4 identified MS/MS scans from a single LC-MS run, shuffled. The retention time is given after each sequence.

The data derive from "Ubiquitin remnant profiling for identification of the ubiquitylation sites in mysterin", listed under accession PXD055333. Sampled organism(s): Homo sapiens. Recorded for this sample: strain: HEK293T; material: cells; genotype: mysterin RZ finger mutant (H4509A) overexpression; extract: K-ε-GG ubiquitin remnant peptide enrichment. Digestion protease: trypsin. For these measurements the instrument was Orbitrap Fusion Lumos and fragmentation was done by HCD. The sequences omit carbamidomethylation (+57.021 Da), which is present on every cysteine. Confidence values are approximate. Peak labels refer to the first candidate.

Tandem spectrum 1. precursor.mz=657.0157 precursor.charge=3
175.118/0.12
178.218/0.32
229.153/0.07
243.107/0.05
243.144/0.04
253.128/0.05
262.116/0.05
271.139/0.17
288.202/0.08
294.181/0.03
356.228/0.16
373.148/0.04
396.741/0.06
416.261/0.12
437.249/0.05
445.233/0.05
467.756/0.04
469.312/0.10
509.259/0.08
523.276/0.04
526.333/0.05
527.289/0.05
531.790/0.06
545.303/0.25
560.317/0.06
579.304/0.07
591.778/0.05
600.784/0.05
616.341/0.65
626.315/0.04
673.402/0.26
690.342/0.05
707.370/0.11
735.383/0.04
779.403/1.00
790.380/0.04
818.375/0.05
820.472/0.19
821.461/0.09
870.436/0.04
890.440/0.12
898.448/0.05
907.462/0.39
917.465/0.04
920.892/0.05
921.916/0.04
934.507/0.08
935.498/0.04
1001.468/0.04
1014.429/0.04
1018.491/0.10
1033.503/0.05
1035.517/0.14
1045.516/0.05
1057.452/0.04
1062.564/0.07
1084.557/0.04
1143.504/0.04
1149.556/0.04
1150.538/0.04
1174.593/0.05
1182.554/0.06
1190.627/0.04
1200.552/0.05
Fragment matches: y6 779.403, y5 616.341, y7 907.462, b5 673.402, y4 545.303, b6 820.472, b2 356.228, y8 1035.517, y3 416.261, y7-NH3 890.440, y1 175.118, y8-NH3 1018.491, b3 469.312, b7 934.507, y2 288.202, y8-H2O²⁺ 509.259, b8 1062.564, b8²⁺ 531.790, internal-K[+114.0429]IGF 560.317, y4-H2O 527.289, internal-FN 262.116, b4 526.333, internal-NQ 243.107, y7-H2O²⁺ 445.233, b9 1190.627, b8-NH3²⁺ 523.276, y9 1149.556, b7²⁺ 467.756
Best match: LK[+114.0429]IGFFNQQYAEQLR
Probability correct: 0.99
Recorded at 75.3 min

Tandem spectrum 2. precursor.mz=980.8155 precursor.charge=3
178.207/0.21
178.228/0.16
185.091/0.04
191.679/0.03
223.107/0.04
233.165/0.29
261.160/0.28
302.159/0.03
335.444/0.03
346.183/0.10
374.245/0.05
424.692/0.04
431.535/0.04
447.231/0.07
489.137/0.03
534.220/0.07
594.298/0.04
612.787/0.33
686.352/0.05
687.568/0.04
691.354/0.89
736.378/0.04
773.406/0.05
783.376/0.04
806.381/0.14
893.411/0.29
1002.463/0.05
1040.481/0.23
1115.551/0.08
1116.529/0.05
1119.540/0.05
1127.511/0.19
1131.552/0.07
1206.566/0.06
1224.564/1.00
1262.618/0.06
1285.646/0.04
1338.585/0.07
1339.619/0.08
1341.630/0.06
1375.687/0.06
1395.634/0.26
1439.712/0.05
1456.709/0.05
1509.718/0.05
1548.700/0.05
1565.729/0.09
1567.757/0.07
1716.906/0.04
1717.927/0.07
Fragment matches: y12 1224.564, y7 691.354, y12²⁺ 612.787, y9 893.411, a2 233.165, b2 261.160, y14 1395.634, y10 1040.481, y11 1127.511, y8 806.381, y4 346.183, y16 1565.729, y5 447.231, internal-PSFSD 534.220, b10 1262.618, b11 1375.687, y12-H2O 1206.566, b20-H2O²⁺ 1116.529, b6-H2O 686.352, b13²⁺ 773.406, y16-NH3 1548.700, b3 374.245, y6 594.298, y16²⁺ 783.376, internal-PS 185.091
Best match: FIIDNTK[+114.0429]GQMLGLGNPSFSDPFTGGGR
Probability correct: 0.99
Recorded at 90.9 min

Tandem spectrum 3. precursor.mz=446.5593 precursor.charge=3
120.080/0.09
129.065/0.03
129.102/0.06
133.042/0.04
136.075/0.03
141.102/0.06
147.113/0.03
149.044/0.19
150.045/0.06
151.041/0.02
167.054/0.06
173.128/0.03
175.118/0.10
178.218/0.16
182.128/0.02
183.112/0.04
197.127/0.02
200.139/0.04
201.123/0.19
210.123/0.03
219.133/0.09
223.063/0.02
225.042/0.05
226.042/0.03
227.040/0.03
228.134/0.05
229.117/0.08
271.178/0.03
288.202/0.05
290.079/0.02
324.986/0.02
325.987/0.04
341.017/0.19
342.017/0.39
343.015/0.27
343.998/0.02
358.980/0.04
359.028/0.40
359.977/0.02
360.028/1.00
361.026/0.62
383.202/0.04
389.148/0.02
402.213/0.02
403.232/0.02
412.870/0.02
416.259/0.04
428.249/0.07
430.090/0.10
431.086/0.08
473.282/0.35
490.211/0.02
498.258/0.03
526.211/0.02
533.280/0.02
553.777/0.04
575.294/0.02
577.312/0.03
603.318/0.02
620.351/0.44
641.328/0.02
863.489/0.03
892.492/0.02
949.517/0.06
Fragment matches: y5 620.351, y4 473.282, a2 201.123, y1 175.118, F immonium 120.080, b2 229.117, y7 949.517, y2 288.202, y3 416.259, C(cam) immonium 133.042, y2-NH3 271.178, y5-NH3 603.318, b3 389.148, internal-K[+114.0429]FGQ 575.294
Best match: VECSK[+114.0429]FGQIR
Probability correct: 0.99
Recorded at 44.4 min

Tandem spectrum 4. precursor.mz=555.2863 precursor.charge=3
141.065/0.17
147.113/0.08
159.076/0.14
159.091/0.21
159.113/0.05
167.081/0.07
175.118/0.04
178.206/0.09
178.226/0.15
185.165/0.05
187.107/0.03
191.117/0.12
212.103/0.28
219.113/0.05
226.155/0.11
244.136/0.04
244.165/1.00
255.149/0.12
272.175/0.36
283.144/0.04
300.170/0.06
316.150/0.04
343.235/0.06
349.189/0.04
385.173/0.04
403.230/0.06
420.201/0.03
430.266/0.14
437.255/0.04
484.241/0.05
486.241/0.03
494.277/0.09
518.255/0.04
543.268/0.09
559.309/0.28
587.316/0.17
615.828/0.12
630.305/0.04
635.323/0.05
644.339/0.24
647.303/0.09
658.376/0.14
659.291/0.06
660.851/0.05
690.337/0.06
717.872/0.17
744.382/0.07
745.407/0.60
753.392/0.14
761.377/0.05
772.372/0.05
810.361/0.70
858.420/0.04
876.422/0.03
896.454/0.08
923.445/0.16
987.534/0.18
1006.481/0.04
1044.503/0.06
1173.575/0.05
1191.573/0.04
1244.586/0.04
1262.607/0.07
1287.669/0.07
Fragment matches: y2 244.165, y7 745.407, b3-H2O 212.103, y5 559.309, y11²⁺ 644.339, W immonium 159.091, b2-H2O 141.065, y12²⁺ 717.872, y9²⁺ 587.316, y4 430.266, y13²⁺ 753.392, y6 658.376, b2 159.076, internal-AF-CO 191.117, y10²⁺ 615.828, y2-H2O 226.155, internal-GGWK[+114.0429] 543.268, y8²⁺ 494.277, y1 147.113, y11 1287.669, y13-H2O²⁺ 744.382, b7-H2O 659.291, y3 343.235, internal-SV-CO 159.113, internal-AF 219.113, b9 1006.481, internal-SVE 316.150, internal-SV 187.107
Best match: GTAFGGWK[+114.0429]SVESVPK
Probability correct: 0.99
Recorded at 61.9 min